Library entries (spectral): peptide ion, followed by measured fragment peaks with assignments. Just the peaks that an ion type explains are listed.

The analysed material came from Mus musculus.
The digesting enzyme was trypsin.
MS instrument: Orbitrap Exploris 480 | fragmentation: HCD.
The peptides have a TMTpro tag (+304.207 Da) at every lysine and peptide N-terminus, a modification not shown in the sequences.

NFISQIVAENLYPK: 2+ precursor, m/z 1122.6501
120.081 3 immonium F
136.076 4 immonium Y
201.087 2 internal AE
216.098 3 internal SQ
244.093 2 internal EN
305.214 11 intact tag
315.130 4 internal AEN
329.182 3 internal ISQ
419.258 20 b1
428.215 2 internal AENL
451.320 17 y1
538.332 11 a2
548.374 100 y2
566.327 28 b2
651.416 7 a3
679.411 25 b3
711.438 17 y3
748.434 2 b4-H2O
766.444 13 b4
824.522 3 y4
866.508 6 a5
876.493 11 b5-H2O
894.503 35 b5
938.566 3 y5
979.592 5 a6
990.561 2 b6-NH3
1007.587 27 b6
1067.608 3 y6
1089.630 2 b7-NH3
1106.656 19 b7
1138.646 3 y7
1177.692 8 b8
1306.735 5 b9
1420.778 8 b10
1533.862 3 b11
Certainty: 0.99

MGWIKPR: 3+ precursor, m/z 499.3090
112.088 24 immonium R-NH3
158.093 25 y1-NH3
159.092 41 immonium W
175.119 73 y1
255.146 78 y2-NH3
272.172 100 y2
305.214 74 intact tag
408.262 13 a1
436.256 41 b1
493.278 58 b2
530.835 17 y6^2
612.877 38 b5^2
651.364 50 a3
679.359 91 b3
687.452 27 y3-NH3
704.478 19 y3
789.498 15 internal GWIK
792.443 43 b4
817.562 24 y4
1003.641 18 y5
1060.663 73 y6
Certainty: 0.99

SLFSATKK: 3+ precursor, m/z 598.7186
120.081 29 immonium F
305.215 70 intact tag
364.252 8 a1
392.247 43 b1
451.321 100 y1
477.337 11 a2
505.332 26 b2
624.407 7 a3
645.410 12 y6^2
652.401 24 b3
739.434 19 b4
810.467 14 b5
911.519 10 b6
984.675 7 y3
Certainty: 0.99

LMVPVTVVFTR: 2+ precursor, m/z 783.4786
112.088 8 immonium R-NH3
120.081 19 immonium F
158.093 10 y1-NH3
169.134 7 internal VP-CO
175.120 56 y1
197.129 13 internal VP
201.124 6 internal VT
259.141 14 y2-NH3
276.167 7 y2
280.166 30 internal PVT-H2O
298.177 27 internal PVT
300.193 6 internal VTV
305.215 34 intact tag
390.304 34 a1
397.245 31 internal VPVT
406.209 14 y3-NH3
418.299 58 b1
423.237 11 y3
496.315 17 internal PVTVV
521.346 7 a2
522.305 16 y4
549.341 74 b2
620.415 15 a3
621.374 7 y5
648.410 99 b3
722.423 10 y6
844.532 11 b5
901.514 10 y8-NH3
918.544 100 y8
927.570 13 b6-H2O
945.581 13 b6
1017.613 23 y9
1148.655 55 y10
Certainty: 0.99

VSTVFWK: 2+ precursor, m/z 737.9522
120.081 19 immonium F
159.092 12 immonium W
270.145 13 internal STV-H2O
288.156 9 internal STV
305.214 69 intact tag
376.288 44 a1
404.283 81 b1
435.224 5 internal STVF
451.320 100 y1
463.321 3 a2
473.305 3 b2-H2O
491.316 33 b2
564.370 10 a3
574.353 22 b3-H2O
592.364 61 b3
637.401 61 y2
663.438 17 a4
673.422 23 b4-H2O
691.433 69 b4
784.470 57 y3
810.506 16 a5
838.502 52 b5
883.540 15 y4
984.584 7 y5
996.587 11 a6
1024.582 10 b6
1071.617 26 y6
Certainty: 0.99